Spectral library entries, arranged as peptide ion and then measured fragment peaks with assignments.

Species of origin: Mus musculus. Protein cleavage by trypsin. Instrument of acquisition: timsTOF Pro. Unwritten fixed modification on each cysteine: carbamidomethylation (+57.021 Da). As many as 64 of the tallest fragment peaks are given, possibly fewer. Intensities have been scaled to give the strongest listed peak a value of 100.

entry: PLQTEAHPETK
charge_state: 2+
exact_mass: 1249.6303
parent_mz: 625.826
peak_list:
  306.156: 7  # y5++
  339.203: 20  # b3
  391.203: 6
  430.210: 6
  439.198: 11
  474.255: 100  # y4
  498.237: 7
  502.244: 10  # b9++
  511.234: 8
  536.246: 9
  549.244: 6
  550.232: 15
  567.252: 21
  569.293: 12  # b5
  575.311: 12
  593.829: 7
  594.310: 11
  609.285: 17
  611.314: 29  # y5
  612.417: 9
  616.357: 8
  640.325: 13  # b6
  640.414: 16
  646.289: 11
  647.376: 6
  680.337: 15
  682.352: 25  # y6
  715.306: 6
  731.368: 8
  749.362: 10
  760.385: 10
  766.448: 9
  768.413: 17
  777.384: 40  # b7
  789.451: 12
  797.420: 13
  811.391: 23  # y7
  849.410: 9
  850.390: 13
  877.418: 10
  879.460: 7
  895.432: 20
  908.421: 6
  912.441: 84  # y8
  943.444: 8
  955.378: 7
  958.451: 6
  981.521: 7
  1003.487: 13  # b9
  1008.507: 7
  1010.560: 9
  1022.501: 48  # y9-H2O
  1023.471: 31  # y9-NH3
  1040.502: 98  # y9
  1086.551: 16
  1103.567: 19
  1153.585: 40  # y10
  1185.648: 25
  1216.559: 41
  1232.634: 66
  1233.597: 25
  1235.630: 14
  1365.705: 8
  1600.636: 9
Probability: 99%

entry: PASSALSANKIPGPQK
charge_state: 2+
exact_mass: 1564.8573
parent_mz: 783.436
peak_list:
  396.189: 1  # b5-H2O
  414.202: 2  # b5
  429.247: 1  # y4
  526.298: 10  # y5
  639.383: 2  # y6
  656.378: 2
  774.433: 2  # precursor-H2O++
  785.426: 3
  881.525: 1  # y8
  927.491: 1  # b10
  952.559: 1  # y9
  1039.592: 2  # y10
  1040.582: 6  # b11
  1333.665: 1
  1397.784: 3  # y14
  1419.782: 2  # b15
  1468.793: 1  # y15
  1548.854: 6
  1565.864: 100  # precursor
Probability: 99%

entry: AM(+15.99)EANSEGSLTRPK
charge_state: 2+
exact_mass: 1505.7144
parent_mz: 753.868
peak_list:
  348.122: 1  # b3
  419.165: 2  # b4
  501.314: 1  # y4
  515.196: 1  # b5-H2O
  607.247: 1
  641.308: 1
  678.855: 1
  696.329: 1
  704.335: 2
  712.854: 2
  718.847: 1
  722.368: 2
  736.425: 1
  758.448: 6  # y7
  887.494: 3  # y8
  974.520: 5  # y9
  976.531: 1
  1088.566: 4  # y10
  1159.617: 3  # y11
  1246.636: 1
  1263.561: 1  # b12
  1270.617: 1
  1288.632: 3  # y12
  1309.629: 2
  1425.707: 2
  1435.683: 2  # y13
  1442.725: 26
  1488.732: 11
  1506.720: 100  # precursor
  1510.749: 14
Probability: 99%